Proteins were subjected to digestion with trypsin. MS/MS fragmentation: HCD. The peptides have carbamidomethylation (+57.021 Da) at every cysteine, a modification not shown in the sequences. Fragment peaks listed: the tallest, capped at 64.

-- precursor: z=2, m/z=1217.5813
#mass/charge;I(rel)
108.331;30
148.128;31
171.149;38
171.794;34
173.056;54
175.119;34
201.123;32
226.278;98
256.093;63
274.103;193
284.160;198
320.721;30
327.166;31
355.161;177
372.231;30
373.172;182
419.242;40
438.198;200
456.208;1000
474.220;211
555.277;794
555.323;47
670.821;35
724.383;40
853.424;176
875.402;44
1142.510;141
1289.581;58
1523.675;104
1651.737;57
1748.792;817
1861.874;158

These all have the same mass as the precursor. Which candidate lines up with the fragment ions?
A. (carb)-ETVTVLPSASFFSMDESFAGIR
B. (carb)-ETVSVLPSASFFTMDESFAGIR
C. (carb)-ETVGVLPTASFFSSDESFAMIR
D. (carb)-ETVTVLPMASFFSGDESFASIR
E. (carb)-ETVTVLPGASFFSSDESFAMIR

The answer is E, (carb)-ETVTVLPGASFFSSDESFAMIR.

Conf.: highly likely, 90%
Labelled peaks:
175.119 y1
419.242 y3
724.383 y6
853.424 y7
1142.510 y10
1289.581 y11
1523.675 y13
1651.737 y15
1748.792 y16
1861.874 y17
173.056 b1
274.103 b2
373.172 b3
474.220 b4
256.093 b2-18
355.161 b3-18
456.208 b4-18
555.277 b5-18
201.123 internal TV